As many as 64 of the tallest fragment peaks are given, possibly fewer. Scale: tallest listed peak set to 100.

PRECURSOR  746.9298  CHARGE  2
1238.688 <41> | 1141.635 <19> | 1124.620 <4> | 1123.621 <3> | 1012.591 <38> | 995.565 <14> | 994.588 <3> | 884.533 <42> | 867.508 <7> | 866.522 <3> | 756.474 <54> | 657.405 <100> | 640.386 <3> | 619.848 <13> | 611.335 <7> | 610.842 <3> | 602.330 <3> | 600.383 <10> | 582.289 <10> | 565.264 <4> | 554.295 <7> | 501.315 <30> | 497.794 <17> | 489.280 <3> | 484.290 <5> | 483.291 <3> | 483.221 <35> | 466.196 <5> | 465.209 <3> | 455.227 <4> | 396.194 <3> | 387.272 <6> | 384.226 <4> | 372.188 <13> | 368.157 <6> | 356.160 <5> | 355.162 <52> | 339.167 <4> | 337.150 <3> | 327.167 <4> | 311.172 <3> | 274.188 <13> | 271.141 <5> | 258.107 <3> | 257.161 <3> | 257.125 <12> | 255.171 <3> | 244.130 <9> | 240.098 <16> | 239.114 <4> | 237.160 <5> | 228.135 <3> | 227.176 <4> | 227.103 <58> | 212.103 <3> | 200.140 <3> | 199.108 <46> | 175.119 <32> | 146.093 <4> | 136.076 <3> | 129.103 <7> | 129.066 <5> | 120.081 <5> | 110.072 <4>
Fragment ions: 175.119 y(1) +R, 274.188 y(2) +V, 387.272 y(3) +I, 501.315 y(4) +N, 600.383 y(5) +V, 657.405 y(6) +G, 756.474 y(7) +V, 884.533 y(8) +Q, 1012.591 y(9) +Q, 1141.635 y(10) +E, 1238.688 y(11) +P, 619.848 y(11)^2, 255.171 b(2) +[+27.9949]-LI, 257.161 y(2)-NH3, 484.290 y(4)-NH3, 867.508 y(8)-NH3, 995.565 y(9)-NH3, 1123.621 y(10)-H2O, 610.842 y(11)-H2O^2, 611.335 y(11)-NH3^2, 237.160 b(2)-H2O, 227.176 a(2), 199.108 int(PE-CO), 200.140 int(QV-CO), 227.103 int(PE), 228.135 int(QV), 240.098 int(EQ-H2O), 257.125 int(QQ), 258.107 int(EQ), 271.141 int(GVN), 337.150 int(PEQ-H2O), 355.162 int(PEQ), 384.226 int(QVGV), 483.221 int(PEQQ), 582.289 int(PEQQV), 1124.620 y(10)-H2O iso1
Peptide: [+27.9949]-LIPEQQVGVNIVR (confidence 0.85)
PTMs: formylation on the N-terminus | Backbone bonds with an ion: 11 of 12 | Protein match: Chaperonin GroEL (groEL, A0A0K2G9S5) | Location: 430-442 | Stretches of unproven order: L1-I2

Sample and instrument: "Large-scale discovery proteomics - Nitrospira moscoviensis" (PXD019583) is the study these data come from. Taxonomy: Nitrospira moscoviensis. The sample: strain: M-1; genome: NZ_CP011801.1; material: cells; medium: NOB mineral salts medium with nitrite; setting: membrane bioreactor, steady state; extract: membrane protein fraction (DDM solubilised). Digest: trypsin. Acquired on Q Exactive.